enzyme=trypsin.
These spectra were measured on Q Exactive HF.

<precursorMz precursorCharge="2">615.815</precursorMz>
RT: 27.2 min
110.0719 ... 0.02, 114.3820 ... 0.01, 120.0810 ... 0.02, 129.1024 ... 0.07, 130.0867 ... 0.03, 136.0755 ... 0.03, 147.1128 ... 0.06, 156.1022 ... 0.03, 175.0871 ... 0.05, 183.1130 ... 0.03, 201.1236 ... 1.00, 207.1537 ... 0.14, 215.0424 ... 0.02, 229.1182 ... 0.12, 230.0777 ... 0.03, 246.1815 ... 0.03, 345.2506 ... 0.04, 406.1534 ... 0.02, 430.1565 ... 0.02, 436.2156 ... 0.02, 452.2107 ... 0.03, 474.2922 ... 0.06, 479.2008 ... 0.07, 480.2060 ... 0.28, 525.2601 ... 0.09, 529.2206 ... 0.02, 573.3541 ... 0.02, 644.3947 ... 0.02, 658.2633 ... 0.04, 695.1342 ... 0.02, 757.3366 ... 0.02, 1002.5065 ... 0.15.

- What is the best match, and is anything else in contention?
  DIGGDEAVEVVK [near certain]

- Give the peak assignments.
  * 201.1236 = a2
* 1002.5065 = y10
* 229.1182 = b2
* 129.1024 = y1-H2O
* 474.2922 = y4
* 147.1128 = y1
* 345.2506 = y3
* 658.2633 = b7
* 246.1815 = y2
* 130.0867 = y1-NH3
* 230.0777 = GGD internal
* 757.3366 = b8
* 644.3947 = y6
* 573.3541 = y5

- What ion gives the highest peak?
  m/z 201.1236 is due to a2, that is, the first 2 residues (DI), charge 1+, minus CO.

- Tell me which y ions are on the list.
  y1, y2, y3, y4, y5, y6 and y10.

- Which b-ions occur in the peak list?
  b2, b7 and b8.